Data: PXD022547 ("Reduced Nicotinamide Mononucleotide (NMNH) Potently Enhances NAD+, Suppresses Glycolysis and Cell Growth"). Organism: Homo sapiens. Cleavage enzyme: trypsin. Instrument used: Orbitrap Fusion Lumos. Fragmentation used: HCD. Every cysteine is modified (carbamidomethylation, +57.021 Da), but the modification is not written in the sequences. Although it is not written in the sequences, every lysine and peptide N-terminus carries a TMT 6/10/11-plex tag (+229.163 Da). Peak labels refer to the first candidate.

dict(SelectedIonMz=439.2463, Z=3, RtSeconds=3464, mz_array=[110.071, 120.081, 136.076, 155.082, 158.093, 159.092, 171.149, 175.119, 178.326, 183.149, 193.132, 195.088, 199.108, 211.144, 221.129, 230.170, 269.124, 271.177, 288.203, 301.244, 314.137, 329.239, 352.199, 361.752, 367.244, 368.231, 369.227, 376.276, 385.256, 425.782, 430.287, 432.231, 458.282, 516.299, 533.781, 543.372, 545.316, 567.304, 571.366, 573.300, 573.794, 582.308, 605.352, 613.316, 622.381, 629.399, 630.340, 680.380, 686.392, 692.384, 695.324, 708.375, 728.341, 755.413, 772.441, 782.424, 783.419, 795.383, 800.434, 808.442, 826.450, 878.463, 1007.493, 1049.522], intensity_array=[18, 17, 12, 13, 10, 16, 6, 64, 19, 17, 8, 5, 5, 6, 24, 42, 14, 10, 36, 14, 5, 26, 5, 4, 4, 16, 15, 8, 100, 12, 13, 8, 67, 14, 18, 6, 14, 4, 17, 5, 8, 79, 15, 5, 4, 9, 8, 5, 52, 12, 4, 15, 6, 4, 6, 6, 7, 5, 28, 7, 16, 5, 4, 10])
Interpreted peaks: y3 385.256; b2 458.282; y1 175.119; b4 686.392; intact tag 230.170; y2 288.203; b5 800.434; b1 329.239; b3 571.366; int. PL-CO 183.149; y3-NH3 368.231; y4 516.299; a1 301.244; a2 430.287; y2-NH3 271.177; y1-NH3 158.093; y3^2 193.132; y5 630.340; a5 772.441; b5-H2O 782.424; a3 543.372; int. PL 211.144; y6-NH3 728.341; y5-NH3 613.316; y3-H2O 367.244
Suggested sequence: VELDNMPLR, 0.99
PTMs: only the fixed ones
Theoretical neutral mass: 1314.7169 Da
Matched intensity: 56%
Protein: Non-POU domain-containing octamer-binding protein (NONO, Q15233)
Species: Homo sapiens
Measured neutral mass: 1314.717 Da
Residues the ladder does not order: none